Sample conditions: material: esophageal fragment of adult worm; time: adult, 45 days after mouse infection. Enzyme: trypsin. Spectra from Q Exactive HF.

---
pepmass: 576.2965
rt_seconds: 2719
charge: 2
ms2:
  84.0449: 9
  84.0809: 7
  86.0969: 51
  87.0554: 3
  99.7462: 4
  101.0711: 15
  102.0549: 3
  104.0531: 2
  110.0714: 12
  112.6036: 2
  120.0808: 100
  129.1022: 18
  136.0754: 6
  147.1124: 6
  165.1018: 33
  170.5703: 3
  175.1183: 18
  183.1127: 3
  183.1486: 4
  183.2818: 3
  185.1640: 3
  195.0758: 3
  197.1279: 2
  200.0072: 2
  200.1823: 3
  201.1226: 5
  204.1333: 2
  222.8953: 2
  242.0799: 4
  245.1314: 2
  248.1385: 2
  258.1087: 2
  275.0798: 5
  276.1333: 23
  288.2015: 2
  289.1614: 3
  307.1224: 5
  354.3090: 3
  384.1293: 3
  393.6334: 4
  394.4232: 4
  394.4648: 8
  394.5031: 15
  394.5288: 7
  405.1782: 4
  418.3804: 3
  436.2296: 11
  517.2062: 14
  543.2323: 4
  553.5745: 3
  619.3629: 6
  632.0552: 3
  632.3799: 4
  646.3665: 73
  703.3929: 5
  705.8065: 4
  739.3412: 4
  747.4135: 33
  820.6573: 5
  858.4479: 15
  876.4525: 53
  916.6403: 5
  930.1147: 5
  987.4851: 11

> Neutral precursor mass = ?
1150.578 Da, where the mass equals 2 times (m/z − 1.00728).

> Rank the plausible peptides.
{"FQETPIFNR": "very strong, 99%"}

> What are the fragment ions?
84.0449 (imm E-18) | 86.0969 (imm L/I) | 87.0554 (imm N) | 101.0711 (imm Q) | 102.0549 (imm E) | 120.0808 (imm F) | 175.1183 (y1) | 248.1385 (a2) | 258.1087 (internal-QE) | 276.1333 (b2) | 289.1614 (y2) | 405.1782 (b3) | 436.2296 (y3) | 646.3665 (y5) | 747.4135 (y6) | 858.4479 (y7-18) | 876.4525 (y7) | 987.4851 (y8-17)

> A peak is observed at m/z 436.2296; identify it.
m/z: 436.2296 | Ion: y3 | Description: the last 3 residues (FNR), charge 1+